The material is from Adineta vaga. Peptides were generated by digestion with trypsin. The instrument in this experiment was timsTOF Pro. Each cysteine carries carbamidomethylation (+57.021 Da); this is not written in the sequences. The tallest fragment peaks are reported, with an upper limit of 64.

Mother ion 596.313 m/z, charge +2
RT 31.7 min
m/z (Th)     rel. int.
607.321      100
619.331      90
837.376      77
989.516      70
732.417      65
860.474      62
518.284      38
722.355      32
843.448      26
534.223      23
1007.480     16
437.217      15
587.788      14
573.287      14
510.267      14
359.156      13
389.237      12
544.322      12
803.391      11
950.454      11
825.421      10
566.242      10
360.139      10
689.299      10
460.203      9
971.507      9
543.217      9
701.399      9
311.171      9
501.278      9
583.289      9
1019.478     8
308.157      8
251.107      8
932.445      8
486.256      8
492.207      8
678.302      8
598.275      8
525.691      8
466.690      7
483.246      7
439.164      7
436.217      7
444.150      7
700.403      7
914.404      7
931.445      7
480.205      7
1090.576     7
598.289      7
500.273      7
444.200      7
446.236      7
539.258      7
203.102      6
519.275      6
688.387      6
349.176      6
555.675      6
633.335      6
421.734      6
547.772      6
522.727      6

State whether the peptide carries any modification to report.
No modifications to list.

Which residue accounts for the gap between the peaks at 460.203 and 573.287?
A gap of 113.084 fits leucine or isoleucine (L/I), residue mass 113.084.

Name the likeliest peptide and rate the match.
TTEQLTEELK
How sure: confident, 99%
Other candidates: none close

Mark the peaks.
389.237 y3 | 518.284 y4 | 619.331 y5 | 732.417 y6 | 860.474 y7 | 989.516 y8 | 1090.576 y9 | 203.102 b2 | 460.203 b4 | 573.287 b5 | 803.391 b7 | 500.273 y4-H2O | 843.448 y7-NH3 | 421.734 y7-H2O 2+ | 971.507 y8-H2O | 486.256 y8-H2O 2+ | 914.404 b8-H2O | 587.788 prec-NH3 2+ | 359.156 internal TEQ | 360.139 internal TEE

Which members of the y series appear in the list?
y3, y4, y5, y6, y7, y8 and y9.

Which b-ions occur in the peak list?
b2, b4, b5 and b7.

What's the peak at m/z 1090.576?
m/z 1090.576: y9, the last 9 residues (TEQLTEELK), charge 1+.

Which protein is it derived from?
MICOS complex subunit MIC60 (EDS130_LOCUS19281, A0A816D6U7, Adineta ricciae), residues 541 to 550; it is shared, with other genes numbering 1.